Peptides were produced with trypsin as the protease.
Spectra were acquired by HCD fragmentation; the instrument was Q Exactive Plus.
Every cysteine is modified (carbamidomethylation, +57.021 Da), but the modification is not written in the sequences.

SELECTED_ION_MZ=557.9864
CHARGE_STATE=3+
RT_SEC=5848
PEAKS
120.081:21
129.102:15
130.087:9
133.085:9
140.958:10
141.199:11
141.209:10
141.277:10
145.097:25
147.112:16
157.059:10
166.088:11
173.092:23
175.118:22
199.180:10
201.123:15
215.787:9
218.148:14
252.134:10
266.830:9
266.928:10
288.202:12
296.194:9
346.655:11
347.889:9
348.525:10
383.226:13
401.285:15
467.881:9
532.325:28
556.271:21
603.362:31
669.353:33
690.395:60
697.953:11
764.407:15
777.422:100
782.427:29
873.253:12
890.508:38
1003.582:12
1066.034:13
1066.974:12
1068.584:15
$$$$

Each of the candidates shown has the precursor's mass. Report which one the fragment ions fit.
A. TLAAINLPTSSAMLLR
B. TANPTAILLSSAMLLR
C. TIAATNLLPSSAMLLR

TANPTAILLSSAMLLR (B). Matches among the b and y ions: 7 for A, 11 for B and 7 for C.

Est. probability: 0.99
Peak assignments:
mz,ion
145.097,a2
173.092,b2
175.118,y1
201.123,internal-LS
288.202,y2
383.226,internal-PTAI
401.285,y3
532.325,y4
556.271,b6
603.362,y5
669.353,b7
690.395,y6
777.422,y7
890.508,y8